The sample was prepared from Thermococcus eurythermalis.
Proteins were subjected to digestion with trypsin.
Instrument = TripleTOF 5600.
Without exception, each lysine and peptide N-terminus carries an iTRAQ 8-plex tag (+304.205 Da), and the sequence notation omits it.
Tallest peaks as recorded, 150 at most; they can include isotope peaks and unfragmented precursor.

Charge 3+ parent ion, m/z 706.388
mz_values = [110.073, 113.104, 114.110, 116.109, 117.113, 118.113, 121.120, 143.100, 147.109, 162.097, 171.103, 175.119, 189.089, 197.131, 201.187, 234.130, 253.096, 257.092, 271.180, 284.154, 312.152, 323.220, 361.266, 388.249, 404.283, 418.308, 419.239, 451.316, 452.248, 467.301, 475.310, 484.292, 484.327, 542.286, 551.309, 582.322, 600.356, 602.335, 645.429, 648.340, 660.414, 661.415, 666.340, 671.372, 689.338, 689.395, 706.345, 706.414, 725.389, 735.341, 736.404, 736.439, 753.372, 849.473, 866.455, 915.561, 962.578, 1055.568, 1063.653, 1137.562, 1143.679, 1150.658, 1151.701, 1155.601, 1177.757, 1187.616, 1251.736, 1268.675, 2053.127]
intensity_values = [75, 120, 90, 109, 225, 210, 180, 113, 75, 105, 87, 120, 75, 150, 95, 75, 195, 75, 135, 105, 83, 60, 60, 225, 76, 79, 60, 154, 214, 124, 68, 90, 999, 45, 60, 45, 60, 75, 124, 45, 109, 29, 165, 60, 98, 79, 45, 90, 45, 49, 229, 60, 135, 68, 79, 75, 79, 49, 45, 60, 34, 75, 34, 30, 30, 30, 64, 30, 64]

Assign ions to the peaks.
175.119 → y1 +R
484.327 → y4 +PVI
736.404 → y6 +HD
849.473 → y7 +I
962.578 → y8 +L
1063.653 → y9 +T
1150.658 → y10 +S
1251.736 → y11 +T
452.248 → b1 +M(+15.99)
551.309 → b2 +V
666.340 → b3 +D
753.372 → b4 +S
866.455 → b5 +I
1155.601 → b8 +TST
1268.675 → b9 +L
271.180 → y2-NH3
467.301 → y4-NH3
582.322 → y5-NH3
648.340 → b3-H2O
735.341 → b4-H2O
1137.562 → b8-H2O
725.389 → a4
189.089 → internal-TS
197.131 → internal-PV
253.096 → internal-HD
312.152 → internal-DPV
110.073 → imm. H
113.104 → tag reporter
114.110 → tag reporter
116.109 → tag reporter
117.113 → tag reporter
118.113 → tag reporter
121.120 → tag reporter

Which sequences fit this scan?
* M(+15.99)VDSITSTLIHDPVIR, 99%

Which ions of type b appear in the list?
b1, b2, b3, b4, b5, b8 and b9.

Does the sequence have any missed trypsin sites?
No missed cleavages.